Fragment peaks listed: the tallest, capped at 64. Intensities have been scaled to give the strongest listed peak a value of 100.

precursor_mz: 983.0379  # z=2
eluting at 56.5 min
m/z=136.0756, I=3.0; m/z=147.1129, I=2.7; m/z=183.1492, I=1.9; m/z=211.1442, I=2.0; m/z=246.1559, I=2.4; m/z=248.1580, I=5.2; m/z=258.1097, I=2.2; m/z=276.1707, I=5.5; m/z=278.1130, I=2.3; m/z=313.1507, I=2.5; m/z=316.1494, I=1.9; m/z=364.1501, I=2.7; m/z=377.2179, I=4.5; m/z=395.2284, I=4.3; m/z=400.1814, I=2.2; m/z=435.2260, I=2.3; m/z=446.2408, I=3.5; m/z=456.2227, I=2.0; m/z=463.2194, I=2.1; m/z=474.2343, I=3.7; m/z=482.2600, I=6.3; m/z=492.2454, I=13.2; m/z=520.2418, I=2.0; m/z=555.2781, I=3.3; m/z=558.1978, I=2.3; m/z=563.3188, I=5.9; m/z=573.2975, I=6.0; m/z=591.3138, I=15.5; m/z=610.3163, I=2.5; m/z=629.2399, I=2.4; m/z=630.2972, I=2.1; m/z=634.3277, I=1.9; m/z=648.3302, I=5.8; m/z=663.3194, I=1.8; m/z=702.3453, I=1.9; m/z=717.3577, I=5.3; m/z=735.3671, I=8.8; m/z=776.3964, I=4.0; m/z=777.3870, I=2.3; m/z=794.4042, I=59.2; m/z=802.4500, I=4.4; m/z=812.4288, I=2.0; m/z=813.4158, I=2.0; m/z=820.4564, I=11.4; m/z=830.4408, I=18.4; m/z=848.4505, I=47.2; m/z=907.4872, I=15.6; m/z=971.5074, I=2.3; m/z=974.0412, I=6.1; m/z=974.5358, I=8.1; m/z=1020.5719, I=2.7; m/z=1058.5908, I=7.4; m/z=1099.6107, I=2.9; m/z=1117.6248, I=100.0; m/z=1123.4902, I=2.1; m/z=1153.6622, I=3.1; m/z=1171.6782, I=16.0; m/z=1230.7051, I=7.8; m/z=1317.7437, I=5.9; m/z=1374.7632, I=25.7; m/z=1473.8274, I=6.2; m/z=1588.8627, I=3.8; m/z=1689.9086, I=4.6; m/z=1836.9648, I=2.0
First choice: KFTDVGSIPILPSQSFTK
Reliability: almost certain, 99%
Chemical formula: C91H145N21O27
Calculated mass: 1964.0619 Da
Error: -0.3 ppm
Intensity explained: 90%
Cleavages seen: 16 of 17
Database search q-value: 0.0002
Source protein: glutamate dehydrogenase [NAD(P)(+)] (PSYICH_LOCUS13718, A0A9P0D849)
Location: 474-491
Measured neutral mass: 1964.061 Da
What each peak is: 147.1129 y1, 248.1580 y2, 395.2284 y3, 482.2600 y4, 610.3163 y5, 794.4042 y7, 907.4872 y8, 1020.5719 y9, 1117.6248 y10, 1230.7051 y11, 1317.7437 y12, 1374.7632 y13, 1473.8274 y14, 1588.8627 y15, 1689.9086 y16, 1836.9648 y17, 276.1707 b2, 377.2179 b3, 492.2454 b4, 591.3138 b5, 648.3302 b6, 735.3671 b7, 848.4505 b8, 1058.5908 b10, 1171.6782 b11, 776.3964 y7-H2O, 1099.6107 y10-H2O, 474.2343 b4-H2O, 573.2975 b5-H2O, 717.3577 b7-H2O, 830.4408 b8-H2O, 1153.6622 b11-H2O, 563.3188 a5, 820.4564 a8, 974.0412 prec-H2O²⁺, 183.1492 int. IP-CO, 211.1442 int. IP, 313.1507 int. PSQ, 316.1494 int. TDV, 364.1501 int. FTD, 400.1814 int. PSQS, 463.2194 int. FTDV, 974.5358 prec-H2O²⁺ isotope

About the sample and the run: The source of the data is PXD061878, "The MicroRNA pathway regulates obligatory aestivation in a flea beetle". This one is from Psylliodes chrysocephalus. Recorded for this sample: material: whole body, adult females (pool of 4). Proteins were cut into peptides with trypsin. Recorded with HCD fragmentation (instrument: Q Exactive).